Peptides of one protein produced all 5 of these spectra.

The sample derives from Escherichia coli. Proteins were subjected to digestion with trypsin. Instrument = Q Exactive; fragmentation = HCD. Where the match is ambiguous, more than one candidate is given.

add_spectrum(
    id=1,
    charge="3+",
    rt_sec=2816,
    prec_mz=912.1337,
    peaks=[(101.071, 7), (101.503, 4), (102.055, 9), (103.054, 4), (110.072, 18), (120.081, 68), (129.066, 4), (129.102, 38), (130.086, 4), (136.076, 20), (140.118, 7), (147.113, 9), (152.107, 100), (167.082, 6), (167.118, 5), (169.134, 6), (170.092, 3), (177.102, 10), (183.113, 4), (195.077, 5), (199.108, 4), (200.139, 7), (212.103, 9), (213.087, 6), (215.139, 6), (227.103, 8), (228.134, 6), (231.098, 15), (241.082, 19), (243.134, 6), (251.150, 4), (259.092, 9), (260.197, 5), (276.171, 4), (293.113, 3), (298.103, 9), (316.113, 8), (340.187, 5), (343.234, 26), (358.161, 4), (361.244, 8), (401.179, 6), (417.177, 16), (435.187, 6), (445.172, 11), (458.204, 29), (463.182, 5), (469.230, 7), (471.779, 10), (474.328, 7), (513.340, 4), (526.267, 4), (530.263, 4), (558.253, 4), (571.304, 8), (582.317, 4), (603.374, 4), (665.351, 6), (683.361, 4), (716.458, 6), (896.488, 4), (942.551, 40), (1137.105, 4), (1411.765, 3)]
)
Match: EEGFIEDFKVEGDTK[Crotonyl]PELELTLK (prob. 90%)
Fragment ions: 147.113: y1; 260.197: y2; 361.244: y3; 474.328: y4; 603.374: y5; 716.458: y6; 942.551: y8; 471.779: y8 2+; 1411.765: y12; 259.092: b2; 316.113: b3; 463.182: b4; 129.102: y1-H2O; 130.086: y1-NH3; 343.234: y3-H2O; 241.082: b2-H2O; 298.103: b3-H2O; 445.172: b4-H2O; 558.253: b5-H2O; 102.055: a1; 231.098: a2; 435.187: a4; 340.187: internal PEL; 358.161: internal IED; 469.230: internal PELE; 582.317: internal PELEL; 683.361: internal PELELT; 120.081: imm(F)

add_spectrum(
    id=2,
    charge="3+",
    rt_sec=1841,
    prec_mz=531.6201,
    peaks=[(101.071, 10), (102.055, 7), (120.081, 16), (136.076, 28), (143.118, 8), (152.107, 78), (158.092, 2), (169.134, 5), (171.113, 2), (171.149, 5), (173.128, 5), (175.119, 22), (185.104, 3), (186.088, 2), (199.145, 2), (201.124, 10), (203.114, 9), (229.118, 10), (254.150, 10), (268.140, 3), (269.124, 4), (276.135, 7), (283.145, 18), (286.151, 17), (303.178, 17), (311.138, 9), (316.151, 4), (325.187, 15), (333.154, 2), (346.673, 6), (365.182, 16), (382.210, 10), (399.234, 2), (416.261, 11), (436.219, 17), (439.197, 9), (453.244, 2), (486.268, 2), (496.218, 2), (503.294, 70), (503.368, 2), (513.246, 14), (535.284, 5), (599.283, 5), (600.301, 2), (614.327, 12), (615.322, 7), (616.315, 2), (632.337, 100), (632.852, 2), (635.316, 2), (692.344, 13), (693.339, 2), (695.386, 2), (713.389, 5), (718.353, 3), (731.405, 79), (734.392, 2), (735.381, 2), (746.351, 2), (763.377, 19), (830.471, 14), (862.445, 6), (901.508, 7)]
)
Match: YFQGK[Crotonyl]AVVESIQR (prob. 99%)
Fragment ions: 175.119: y1; 303.178: y2; 416.261: y3; 503.294: y4; 632.337: y5; 731.405: y6; 830.471: y7; 901.508: y8; 311.138: b2; 439.197: b3; 496.218: b4; 692.344: b5; 346.673: b5 2+; 763.377: b6; 862.445: b7; 158.092: y1-NH3; 286.151: y2-NH3; 399.234: y3-NH3; 486.268: y4-NH3; 614.327: y5-H2O; 713.389: y6-H2O; 632.852: y11-H2O 2+; 746.351: b6-NH3; 283.145: a2; 735.381: a6; 143.118: internal AV-CO; 171.113: internal AV; 171.149: internal VV-CO; 173.128: internal SI-CO; 186.088: internal QG; 199.145: internal VV; 201.124: internal SI; 229.118: internal VE; 254.150: internal GK[Crotonyl]; 276.135: internal FQ; 316.151: internal VES; 325.187: internal GK[Crotonyl]A; 333.154: internal FQG; 382.210: internal QGK[Crotonyl]; 453.244: internal QGK[Crotonyl]A; 101.071: imm(Q); 102.055: imm(E); 120.081: imm(F); 136.076: imm(Y)

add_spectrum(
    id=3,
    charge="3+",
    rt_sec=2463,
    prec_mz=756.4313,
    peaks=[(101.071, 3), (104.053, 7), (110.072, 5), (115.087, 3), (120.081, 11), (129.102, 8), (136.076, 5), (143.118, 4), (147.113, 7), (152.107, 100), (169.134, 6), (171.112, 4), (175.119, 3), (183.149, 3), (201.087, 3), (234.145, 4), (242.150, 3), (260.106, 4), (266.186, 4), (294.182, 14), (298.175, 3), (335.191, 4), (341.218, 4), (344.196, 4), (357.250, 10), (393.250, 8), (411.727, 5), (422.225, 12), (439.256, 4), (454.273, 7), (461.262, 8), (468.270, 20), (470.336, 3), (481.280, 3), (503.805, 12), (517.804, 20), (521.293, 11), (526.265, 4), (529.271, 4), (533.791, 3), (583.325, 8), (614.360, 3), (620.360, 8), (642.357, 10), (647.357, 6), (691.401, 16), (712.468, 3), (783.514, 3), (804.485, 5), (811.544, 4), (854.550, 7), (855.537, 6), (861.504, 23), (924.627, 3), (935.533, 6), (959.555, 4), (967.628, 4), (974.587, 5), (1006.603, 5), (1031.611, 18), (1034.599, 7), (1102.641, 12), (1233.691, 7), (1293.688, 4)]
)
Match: RKDELPK[Crotonyl]VMAGLGIAVVSTSK (prob. 99%)
Fragment ions: 147.113: y1; 234.145: y2; 335.191: y3; 422.225: y4; 521.293: y5; 620.360: y6; 691.401: y7; 804.485: y8; 861.504: y9; 974.587: y10; 1031.611: y11; 1102.641: y12; 1233.691: y13; 529.271: b4; 642.357: b5; 935.533: b7; 468.270: b7 2+; 1034.599: b8; 517.804: b8 2+; 583.325: b9 2+; 1293.688: b11; 647.357: b11 2+; 129.102: y1-H2O; 614.360: a5; 1006.603: a8; 143.118: internal GL-CO; 171.112: internal GL; 242.150: internal AGL; 260.106: internal MAG; 266.186: internal PK[Crotonyl]-CO; 294.182: internal PK[Crotonyl]; 341.218: internal GLGI; 393.250: internal PK[Crotonyl]V; 104.053: imm(M)

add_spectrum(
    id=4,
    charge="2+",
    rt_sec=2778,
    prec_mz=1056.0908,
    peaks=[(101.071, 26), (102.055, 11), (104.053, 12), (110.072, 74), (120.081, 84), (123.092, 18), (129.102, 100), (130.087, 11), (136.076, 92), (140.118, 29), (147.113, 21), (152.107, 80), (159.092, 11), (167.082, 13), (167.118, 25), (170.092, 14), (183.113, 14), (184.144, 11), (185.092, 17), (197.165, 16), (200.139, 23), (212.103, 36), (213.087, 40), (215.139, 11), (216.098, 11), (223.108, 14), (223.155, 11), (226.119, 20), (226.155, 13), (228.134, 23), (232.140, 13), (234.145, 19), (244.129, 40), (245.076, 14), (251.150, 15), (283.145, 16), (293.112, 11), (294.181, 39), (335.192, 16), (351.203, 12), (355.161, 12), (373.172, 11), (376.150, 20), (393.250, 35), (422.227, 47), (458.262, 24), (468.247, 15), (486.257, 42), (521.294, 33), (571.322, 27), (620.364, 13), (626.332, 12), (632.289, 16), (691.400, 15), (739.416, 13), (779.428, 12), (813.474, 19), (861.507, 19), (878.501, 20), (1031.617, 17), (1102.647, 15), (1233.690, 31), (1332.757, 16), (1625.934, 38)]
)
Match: KDELPK[Crotonyl]VMAGLGIAVVSTSK (prob. 99%)
Fragment ions: 147.113: y1; 234.145: y2; 335.192: y3; 422.227: y4; 521.294: y5; 620.364: y6; 691.400: y7; 861.507: y9; 1031.617: y11; 1102.647: y12; 1233.690: y13; 1332.757: y14; 1625.934: y16; 813.474: y16 2+; 244.129: b2; 373.172: b3; 486.257: b4; 779.428: b6; 878.501: b7; 129.102: y1-H2O; 130.087: y1-NH3; 226.119: b2-H2O; 355.161: b3-H2O; 468.247: b4-H2O; 458.262: a4; 228.134: internal GLG; 393.250: internal PK[Crotonyl]V; 102.055: imm(E); 104.053: imm(M)

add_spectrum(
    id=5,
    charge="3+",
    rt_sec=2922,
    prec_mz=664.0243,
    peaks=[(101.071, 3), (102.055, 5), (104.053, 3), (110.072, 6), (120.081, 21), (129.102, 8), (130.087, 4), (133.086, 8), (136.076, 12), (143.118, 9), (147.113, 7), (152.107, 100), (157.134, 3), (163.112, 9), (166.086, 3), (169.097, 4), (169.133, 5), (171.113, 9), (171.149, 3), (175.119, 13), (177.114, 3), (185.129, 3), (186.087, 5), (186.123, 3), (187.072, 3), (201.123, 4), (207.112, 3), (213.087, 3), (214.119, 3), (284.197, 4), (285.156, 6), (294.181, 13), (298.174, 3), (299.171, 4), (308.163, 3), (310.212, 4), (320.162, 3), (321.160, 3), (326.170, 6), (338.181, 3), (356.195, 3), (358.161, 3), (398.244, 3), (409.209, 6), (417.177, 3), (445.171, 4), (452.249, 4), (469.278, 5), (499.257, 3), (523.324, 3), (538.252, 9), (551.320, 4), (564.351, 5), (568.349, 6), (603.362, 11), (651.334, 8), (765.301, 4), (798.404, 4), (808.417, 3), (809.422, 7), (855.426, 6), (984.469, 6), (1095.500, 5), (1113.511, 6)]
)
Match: VAIANVLK[Crotonyl]EEGFIEDFK (prob. 99%)
Fragment ions: 147.113: y1; 294.181: y2; 409.209: y3; 538.252: y4; 651.334: y5; 326.170: y5 2+; 798.404: y6; 855.426: y7; 984.469: y8; 1113.511: y9; 171.113: b2; 284.197: b3; 469.278: b5; 568.349: b6; 129.102: y1-H2O; 130.087: y1-NH3; 1095.500: y9-H2O; 452.249: b5-NH3; 551.320: b6-NH3; 143.118: a2; 285.156: internal ANV; 299.171: internal IAN; 358.161: internal IED; 398.244: internal IANV; 523.324: internal NVLK[Crotonyl]; 102.055: imm(E); 120.081: imm(F)

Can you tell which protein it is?
Small ribosomal subunit protein uS8 (rpsH, P0A7W9).

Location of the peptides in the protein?
VAIANVLKEEGFIEDFK (34-50), EEGFIEDFKVEGDTKPELELTLK (42-64), YFQGKAVVESIQR (65-77), RKDELPKVMAGLGIAVVSTSK (88-108), KDELPKVMAGLGIAVVSTSK (89-108).

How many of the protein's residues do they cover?
50%, that is 65 of 130 residues.